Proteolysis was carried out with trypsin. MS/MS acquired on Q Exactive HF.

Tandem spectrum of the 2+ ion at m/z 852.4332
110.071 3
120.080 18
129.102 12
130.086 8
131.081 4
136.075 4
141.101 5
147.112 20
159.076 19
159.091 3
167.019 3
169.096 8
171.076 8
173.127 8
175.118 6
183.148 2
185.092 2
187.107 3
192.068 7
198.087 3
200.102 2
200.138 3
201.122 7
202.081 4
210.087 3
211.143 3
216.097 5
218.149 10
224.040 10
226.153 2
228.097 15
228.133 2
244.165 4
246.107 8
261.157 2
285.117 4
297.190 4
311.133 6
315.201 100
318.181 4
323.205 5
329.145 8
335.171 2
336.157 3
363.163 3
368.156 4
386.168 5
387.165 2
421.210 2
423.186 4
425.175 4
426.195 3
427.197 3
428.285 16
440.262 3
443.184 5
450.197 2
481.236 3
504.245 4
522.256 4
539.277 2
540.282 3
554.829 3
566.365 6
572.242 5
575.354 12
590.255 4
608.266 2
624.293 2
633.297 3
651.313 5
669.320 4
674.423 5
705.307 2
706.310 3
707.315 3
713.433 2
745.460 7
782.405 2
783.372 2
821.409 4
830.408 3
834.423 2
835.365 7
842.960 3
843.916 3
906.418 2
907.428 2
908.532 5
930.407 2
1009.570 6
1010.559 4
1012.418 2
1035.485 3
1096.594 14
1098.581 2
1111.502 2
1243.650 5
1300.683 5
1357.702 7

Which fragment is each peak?
147.112	y1+ +K
218.149	y2+ +A
315.201	y3+ +P
428.285	y4+ +I
575.354	y5+ +F
674.423	y6+ +V
745.460	y7+ +A
908.532	y8+ +Y
1009.570	y9+ +T
1096.594	y10+ +S
1243.650	y11+ +F
1300.683	y12+ +G
1357.702	y13+ +G
159.076	b2+ +TG
246.107	b3+ +S
608.266	b7+
129.102	y1-H2O+
130.086	y1-NH3+
200.138	y2-H2O+
201.122	y2-NH3+
297.190	y3-H2O+
540.282	y10-NH3++
228.097	b3-H2O+
329.145	b4-H2O+
386.168	b5-H2O+
443.184	b6-H2O+
590.255	b7-H2O+
1012.418	b11-H2O+
1111.502	b12-H2O+
131.081	a2+
843.916	precursor-NH3++
141.101	internal PA-CO
169.096	internal PA
183.148	internal IP-CO
198.087	internal TGG-H2O
211.143	internal IP
216.097	internal TGG
261.157	internal FI
318.181	internal AVF
336.157	internal FST
363.163	internal TGGF
423.186	internal STYA
120.080	immonium F
136.075	immonium Y

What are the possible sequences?
1) TGSTGGFSTYAVFIPAK: 99%